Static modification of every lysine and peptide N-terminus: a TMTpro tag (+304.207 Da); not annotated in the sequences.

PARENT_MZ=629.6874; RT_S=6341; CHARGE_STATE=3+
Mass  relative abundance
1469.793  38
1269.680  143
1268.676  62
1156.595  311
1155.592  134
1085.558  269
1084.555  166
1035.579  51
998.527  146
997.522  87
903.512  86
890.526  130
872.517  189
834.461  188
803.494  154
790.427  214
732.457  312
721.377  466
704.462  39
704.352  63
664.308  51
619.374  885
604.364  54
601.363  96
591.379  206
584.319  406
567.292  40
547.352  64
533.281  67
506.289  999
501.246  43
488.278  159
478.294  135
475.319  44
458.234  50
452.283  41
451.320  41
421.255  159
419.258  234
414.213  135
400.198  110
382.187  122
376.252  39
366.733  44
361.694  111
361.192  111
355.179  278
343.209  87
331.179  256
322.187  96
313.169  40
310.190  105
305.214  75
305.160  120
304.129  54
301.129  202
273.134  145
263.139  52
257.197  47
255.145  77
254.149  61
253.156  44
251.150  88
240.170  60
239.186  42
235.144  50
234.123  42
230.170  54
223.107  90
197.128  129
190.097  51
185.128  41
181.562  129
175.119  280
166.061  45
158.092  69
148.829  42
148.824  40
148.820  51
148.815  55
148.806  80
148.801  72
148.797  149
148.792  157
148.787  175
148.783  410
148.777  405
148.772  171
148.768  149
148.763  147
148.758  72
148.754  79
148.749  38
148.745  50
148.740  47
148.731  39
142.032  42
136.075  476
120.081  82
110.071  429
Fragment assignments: immonium H = 110.071, immonium F = 120.081, immonium Y = 136.075, y1-NH3+ = 158.092, y1+ = 175.119, internal LA = 185.128, internal YV-CO = 235.144, internal IH = 251.150, internal YV = 263.139, internal HY-CO = 273.134, internal HY = 301.129, y2-NH3+ = 305.160, intact tag = 305.214, y2+ = 322.187, y5++ = 361.192, internal HYV = 400.198, internal YIH = 414.213, b1+ = 419.258, y3+ = 421.255, a2+ = 478.294, b2-H2O+ = 488.278, internal SYIH = 501.246, b2+ = 506.289, y4-NH3+ = 567.292, y4+ = 584.319, a3+ = 591.379, b3-H2O+ = 601.363, b3+ = 619.374, y5-NH3+ = 704.352, a4+ = 704.462, y5+ = 721.377, b4+ = 732.457, b5+ = 803.494, y6+ = 834.461, b6-H2O+ = 872.517, b6+ = 890.526, y7+ = 997.522, b7-H2O+ = 1035.579, y8+ = 1084.555, y9+ = 1155.592, y10+ = 1268.676
Likeliest peptide: NSLLASYIHYVFR, 99%
Chemical formula: C83[13C]7H136N20[15N]2O22
Precursor error: +1.5 ppm
Cleavages seen: 12 of 12
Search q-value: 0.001
Protein: Dedicator of cytokinesis protein 7 (DOCK7, Q96N67)
Species: Homo sapiens
Measured neutral mass: 1886.040 Da
Stretches of unproven order: none

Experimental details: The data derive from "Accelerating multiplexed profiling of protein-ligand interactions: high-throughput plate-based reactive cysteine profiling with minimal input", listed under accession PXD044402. The biological material was derived from Homo sapiens. The study develops a plate-based, low-input, 18-plex TMT reactive cysteine profiling platform and uses it to screen electrophile libraries and covalent drugs for cysteine engagement in native human cell proteomes. Compound-treated lysates are labelled with a desthiobiotin iodoacetamide probe, multiplexed with TMT, enriched on streptavidin and analysed by LC-MS/MS. Enzymatic digestion was performed using trypsin. Acquisition: HCD on Orbitrap Eclipse.